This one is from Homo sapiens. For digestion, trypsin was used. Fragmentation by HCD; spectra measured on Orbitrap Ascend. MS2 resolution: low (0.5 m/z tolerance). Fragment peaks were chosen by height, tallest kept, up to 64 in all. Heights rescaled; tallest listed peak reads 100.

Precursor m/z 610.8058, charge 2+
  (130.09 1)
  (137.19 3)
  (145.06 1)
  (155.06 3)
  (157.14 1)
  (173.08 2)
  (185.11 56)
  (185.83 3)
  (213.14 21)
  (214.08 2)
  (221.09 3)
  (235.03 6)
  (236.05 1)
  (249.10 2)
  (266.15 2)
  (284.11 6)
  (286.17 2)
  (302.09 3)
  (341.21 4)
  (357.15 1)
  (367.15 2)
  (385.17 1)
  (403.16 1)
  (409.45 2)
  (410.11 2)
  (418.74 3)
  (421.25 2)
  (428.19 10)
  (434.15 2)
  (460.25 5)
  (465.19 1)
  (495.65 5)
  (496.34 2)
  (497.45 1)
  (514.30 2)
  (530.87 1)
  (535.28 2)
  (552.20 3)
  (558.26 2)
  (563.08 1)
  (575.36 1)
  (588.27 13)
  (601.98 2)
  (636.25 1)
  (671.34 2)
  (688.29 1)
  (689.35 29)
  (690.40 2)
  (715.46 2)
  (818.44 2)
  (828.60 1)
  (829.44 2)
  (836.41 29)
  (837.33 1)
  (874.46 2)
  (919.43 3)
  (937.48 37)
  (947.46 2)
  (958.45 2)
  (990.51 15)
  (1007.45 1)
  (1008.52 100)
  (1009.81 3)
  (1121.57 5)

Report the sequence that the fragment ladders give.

Neutral mass 1219.597 Da (precursor m/z 610.8058, 2+).

Reading the y ions from the C-terminus, with water plus a proton (19.018) as the start:
y 155.06: +136.04 = an unread stretch
y 341.21: +186.15 = tentatively W, or A + D, or E + G, or S + V, order unknown
y 428.19: +86.98 = S
y 588.27: +160.08 = C(+57.02)
y 689.35: +101.08 = T
y 836.41: +147.06 = F
y 937.48: +101.07 = T
y 1008.52: +71.04 = A
y 1121.57: +113.05 = L/I
Delta mass, final y ion to intact peptide (MH+): 99.03 = V

Putting the steps together: VLATFTC[+57.0215]S<186.15><136.04>. This is not a full sequence. L stands for leucine or isoleucine, which have the same mass.

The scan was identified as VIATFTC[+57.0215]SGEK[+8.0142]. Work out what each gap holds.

- GE: calculated 186.064, observed 186.15
- K[+8.0142]: calculated 136.109, observed 136.04
The whole peptide comes to 1219.600 Da, against 1219.597 measured.

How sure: very high, 99%
Marked peaks: y1 (155.06), y3 (341.21), y4 (428.19), y5 (588.27), y6 (689.35), y7 (836.41), y7(2+) (418.74), y8 (937.48), y9 (1008.52), y10 (1121.57), b2 (213.14), y1-H2O (137.19), y6-H2O (671.34), y7-H2O (818.44), y8-H2O(2+) (460.25), y9-H2O (990.51), b4-H2O (367.15), a2 (185.11), prec-H2O(2+) (601.98), y6 13C (690.40), y7 13C (837.33)